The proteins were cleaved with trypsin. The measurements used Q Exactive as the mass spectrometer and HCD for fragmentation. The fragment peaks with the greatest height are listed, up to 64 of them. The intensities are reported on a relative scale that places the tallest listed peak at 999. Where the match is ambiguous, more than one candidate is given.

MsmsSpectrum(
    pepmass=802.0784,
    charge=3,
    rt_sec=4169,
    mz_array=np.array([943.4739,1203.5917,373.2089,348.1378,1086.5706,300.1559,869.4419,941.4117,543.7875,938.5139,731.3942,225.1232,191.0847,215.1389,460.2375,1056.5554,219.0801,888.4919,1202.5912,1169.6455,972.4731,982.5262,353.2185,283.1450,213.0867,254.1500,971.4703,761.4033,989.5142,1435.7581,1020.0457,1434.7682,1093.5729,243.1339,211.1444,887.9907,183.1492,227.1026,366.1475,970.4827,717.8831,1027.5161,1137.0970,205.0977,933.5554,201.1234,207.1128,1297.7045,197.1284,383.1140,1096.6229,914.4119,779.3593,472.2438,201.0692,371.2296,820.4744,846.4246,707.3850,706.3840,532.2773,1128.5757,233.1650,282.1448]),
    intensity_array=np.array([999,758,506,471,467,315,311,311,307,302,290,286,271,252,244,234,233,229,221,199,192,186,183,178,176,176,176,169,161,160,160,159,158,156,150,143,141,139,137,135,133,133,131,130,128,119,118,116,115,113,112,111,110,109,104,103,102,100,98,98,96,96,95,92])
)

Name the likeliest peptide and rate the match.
{"MSFYTGLGIHQLLPDGTLSPEK": "99%"}

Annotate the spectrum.
373.21 is y3; 460.24 is y4; 731.39 is y7; 846.42 is y8; 943.47 is y9; 472.24 is y9^2; 1056.56 is y10; 1169.65 is y11; 1297.70 is y12; 1434.77 is y13; 717.88 is y13^2; 887.99 is y17^2; 938.51 is y18^2; 1020.05 is y19^2; 1093.57 is y20^2; 1137.10 is y21^2; 219.08 is b2; 366.15 is b3; 970.48 is b9; 1128.58 is y21-NH3^2; 201.07 is b2-H2O; 348.14 is b3-H2O; 191.08 is a2; 183.15 is int. LP-CO; 197.13 is int. TL-H2O; 201.12 is int. LS; 211.14 is int. LP; 213.09 is int. PD; 215.14 is int. TL; 227.10 is int. PE; 888.49 is y17^2+i